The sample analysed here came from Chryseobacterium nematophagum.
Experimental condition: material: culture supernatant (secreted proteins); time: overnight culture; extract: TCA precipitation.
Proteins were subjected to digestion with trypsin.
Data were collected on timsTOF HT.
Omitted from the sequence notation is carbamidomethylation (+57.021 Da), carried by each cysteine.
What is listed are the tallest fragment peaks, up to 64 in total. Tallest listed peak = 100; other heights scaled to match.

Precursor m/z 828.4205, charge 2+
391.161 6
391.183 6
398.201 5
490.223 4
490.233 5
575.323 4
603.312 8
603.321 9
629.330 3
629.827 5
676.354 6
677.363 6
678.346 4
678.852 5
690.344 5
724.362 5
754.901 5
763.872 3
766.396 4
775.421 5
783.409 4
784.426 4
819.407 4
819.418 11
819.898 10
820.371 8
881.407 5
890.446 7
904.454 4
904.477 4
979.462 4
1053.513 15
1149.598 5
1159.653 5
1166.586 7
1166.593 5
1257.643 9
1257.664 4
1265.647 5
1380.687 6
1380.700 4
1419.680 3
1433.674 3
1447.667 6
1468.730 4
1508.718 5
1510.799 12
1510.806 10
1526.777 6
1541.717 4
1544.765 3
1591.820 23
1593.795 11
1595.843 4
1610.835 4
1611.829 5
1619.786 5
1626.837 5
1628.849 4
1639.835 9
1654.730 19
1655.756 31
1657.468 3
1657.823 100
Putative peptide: M[+15.9949]KDVLYDVTALEDK - 0.99
Modified residues: oxidation on M1
Formula: C72H118N16O26S
Theoretical neutral mass: 1654.8124 Da
Backbone bonds with an ion: 9 of 13
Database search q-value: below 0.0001
Matched peaks: b3 at 391.16; y3 at 391.18; b4 at 490.23; a5 at 575.32; b5 at 603.32; y6 at 676.35; y13 2+ at 754.90; y7 at 775.42; parent-H2O 2+ at 819.41; parent-NH3 2+ at 819.90; b7 at 881.41; y8 at 890.45; y9 at 1053.51; y10 at 1166.59; b11 at 1265.65; y12 at 1380.69